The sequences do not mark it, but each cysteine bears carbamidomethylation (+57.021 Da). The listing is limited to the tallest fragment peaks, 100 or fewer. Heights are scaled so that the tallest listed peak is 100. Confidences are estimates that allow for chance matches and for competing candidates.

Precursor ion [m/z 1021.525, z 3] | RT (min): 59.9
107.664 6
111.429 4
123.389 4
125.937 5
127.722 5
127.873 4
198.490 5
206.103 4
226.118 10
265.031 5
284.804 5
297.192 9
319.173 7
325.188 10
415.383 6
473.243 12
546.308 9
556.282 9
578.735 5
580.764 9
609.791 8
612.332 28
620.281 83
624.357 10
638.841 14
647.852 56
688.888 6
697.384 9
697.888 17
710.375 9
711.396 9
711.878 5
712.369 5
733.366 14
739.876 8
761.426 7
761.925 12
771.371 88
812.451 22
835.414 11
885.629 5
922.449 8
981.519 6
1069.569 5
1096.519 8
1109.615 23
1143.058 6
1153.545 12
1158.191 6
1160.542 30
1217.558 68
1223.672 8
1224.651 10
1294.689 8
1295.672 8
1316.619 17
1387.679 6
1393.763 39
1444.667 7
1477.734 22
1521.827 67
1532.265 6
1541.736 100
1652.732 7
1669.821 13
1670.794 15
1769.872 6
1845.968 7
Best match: TPKPTVSTPTVNAVQPGAVGPSNELPGM[Oxidation]SGR, probability 0.99
Modified residues: oxidation on M28
Theoretical neutral mass: 3061.5502 Da
Explained intensity: 76%
From protein: Synaptopodin-2 (SYNPO2, Q9UMS6)
Position in protein: 841-871
Species: Homo sapiens
Measured neutral mass: 3061.553 Da
Order not shown by the fragments: T1-S7, P9-V11, P21-E24, P26-M28, S29-R31
Matched peaks: [(319.17, "y3"), (620.28, "y6"), (733.37, "y7"), (1160.54, "y11"), (580.76, "y11^2"), (1217.56, "y12"), (1316.62, "y13"), (1387.68, "y14"), (1444.67, "y15"), (1541.74, "y16"), (771.37, "y16^2"), (1669.82, "y17"), (835.41, "y17^2"), (711.40, "b7"), (812.45, "b8"), (1109.62, "b11"), (1223.67, "b12"), (612.33, "b12^2"), (1294.69, "b13"), (647.85, "b13^2"), (1393.76, "b14"), (697.38, "b14^2"), (1521.83, "b15"), (761.43, "b15^2"), (556.28, "y6-CH4SO"), (1477.73, "y16-CH4SO"), (546.31, "b11-H2O^2"), (638.84, "b13-H2O^2"), (688.89, "b14-NH3^2"), (226.12, "internal QP"), (325.19, "internal VQP"), (761.93, "b15^2+i")]

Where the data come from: The sample comes from Homo sapiens. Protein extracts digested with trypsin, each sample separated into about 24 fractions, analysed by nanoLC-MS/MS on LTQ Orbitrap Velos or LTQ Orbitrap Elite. Fragmentation by HCD.